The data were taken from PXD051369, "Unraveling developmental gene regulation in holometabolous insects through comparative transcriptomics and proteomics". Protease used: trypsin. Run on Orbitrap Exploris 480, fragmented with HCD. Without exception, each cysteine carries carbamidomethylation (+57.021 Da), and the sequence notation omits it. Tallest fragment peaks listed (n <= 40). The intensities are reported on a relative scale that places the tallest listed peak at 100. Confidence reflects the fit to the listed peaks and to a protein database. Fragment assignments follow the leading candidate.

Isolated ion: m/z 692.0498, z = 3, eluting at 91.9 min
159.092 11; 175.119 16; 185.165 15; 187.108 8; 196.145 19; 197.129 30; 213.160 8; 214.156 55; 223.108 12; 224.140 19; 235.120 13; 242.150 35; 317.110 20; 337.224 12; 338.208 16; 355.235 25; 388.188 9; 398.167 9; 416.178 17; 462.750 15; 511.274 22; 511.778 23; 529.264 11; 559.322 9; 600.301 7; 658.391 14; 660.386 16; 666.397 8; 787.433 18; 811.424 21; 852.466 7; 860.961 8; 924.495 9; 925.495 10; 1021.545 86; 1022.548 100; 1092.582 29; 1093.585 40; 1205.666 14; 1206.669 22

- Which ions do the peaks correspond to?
  175.119 -> y1 +R, 559.322 -> y5, 658.391 -> y6 +V, 787.433 -> y7 +E, 924.495 -> y8 +H, 462.750 -> y8(2+), 1021.545 -> y9 +P, 511.274 -> y9(2+), 1092.582 -> y10 +A, 1205.666 -> y11 +L, 242.150 -> b2 +QL, 355.235 -> b3 +L, 224.140 -> b2-18, 337.224 -> b3-18, 338.208 -> b3-17, 214.156 -> a2, 185.165 -> int. LV-28, 187.108 -> int. VS, 213.160 -> int. LV, 235.120 -> int. PH, 317.110 -> int. SGGD, 511.778 -> y9(2+) 13C, 925.495 -> y8 13C, 1022.548 -> y9 13C, 1093.585 -> y10 13C

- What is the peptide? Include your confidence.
    QLLVSGGDVLAPHEVAALER (0.99)

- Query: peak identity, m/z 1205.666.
  The peak at m/z 1205.666 is assigned to y11, which represents the last 11 residues (LAPHEVAALER), charge 1+.